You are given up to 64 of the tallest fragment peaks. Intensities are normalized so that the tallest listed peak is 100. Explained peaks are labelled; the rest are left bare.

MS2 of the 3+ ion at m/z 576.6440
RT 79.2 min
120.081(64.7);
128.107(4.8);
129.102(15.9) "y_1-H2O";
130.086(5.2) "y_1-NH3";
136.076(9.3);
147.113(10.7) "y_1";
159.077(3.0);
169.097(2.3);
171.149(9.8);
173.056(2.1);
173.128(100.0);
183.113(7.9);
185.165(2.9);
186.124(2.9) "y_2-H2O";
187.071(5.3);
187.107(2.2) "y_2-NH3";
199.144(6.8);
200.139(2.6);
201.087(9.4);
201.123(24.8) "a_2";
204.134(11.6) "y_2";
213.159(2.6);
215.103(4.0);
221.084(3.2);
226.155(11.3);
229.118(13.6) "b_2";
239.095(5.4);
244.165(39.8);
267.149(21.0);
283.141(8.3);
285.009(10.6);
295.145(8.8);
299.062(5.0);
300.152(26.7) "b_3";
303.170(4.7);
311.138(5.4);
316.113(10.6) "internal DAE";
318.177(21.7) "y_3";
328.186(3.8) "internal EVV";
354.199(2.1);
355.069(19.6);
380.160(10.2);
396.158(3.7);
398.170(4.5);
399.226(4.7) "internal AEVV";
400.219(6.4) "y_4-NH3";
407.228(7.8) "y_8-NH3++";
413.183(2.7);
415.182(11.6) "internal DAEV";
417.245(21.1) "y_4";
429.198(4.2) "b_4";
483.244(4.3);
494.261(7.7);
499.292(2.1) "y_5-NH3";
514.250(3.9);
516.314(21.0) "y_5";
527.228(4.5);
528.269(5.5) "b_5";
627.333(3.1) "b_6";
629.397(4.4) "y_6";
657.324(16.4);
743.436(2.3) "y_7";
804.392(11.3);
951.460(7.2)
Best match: LDAEVVVDGSNLVVNGK
Assignment confidence: 0.99
Chemical formula: C74H126N20O27; Mass error: +0.0 ppm; Bonds covered: 12 of 16; Protein's organism: Priestia megaterium; Measured neutral mass: 1726.910 Da
Probably mixed in: SLFFYSYPK (2+, m/z 576.29): y_2 244.165, y_4 494.261, y_5 657.324, y_6 804.392, y_7 951.460

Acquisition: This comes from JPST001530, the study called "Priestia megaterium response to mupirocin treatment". The sample was obtained from Priestia megaterium NBRC 15308 = ATCC 14581. The study examines the expression of two isoleucyl-tRNA synthetase genes (ileS1, constitutive; ileS2, stress-induced and conferring mupirocin resistance) in Priestia megaterium. Cells were grown under control conditions and with mupirocin, and their proteomes were analysed. Sample conditions: strain: NBRC 15308 (ATCC 14581). Enzymatic digestion was performed using trypsin. The peptides were measured on Q Exactive.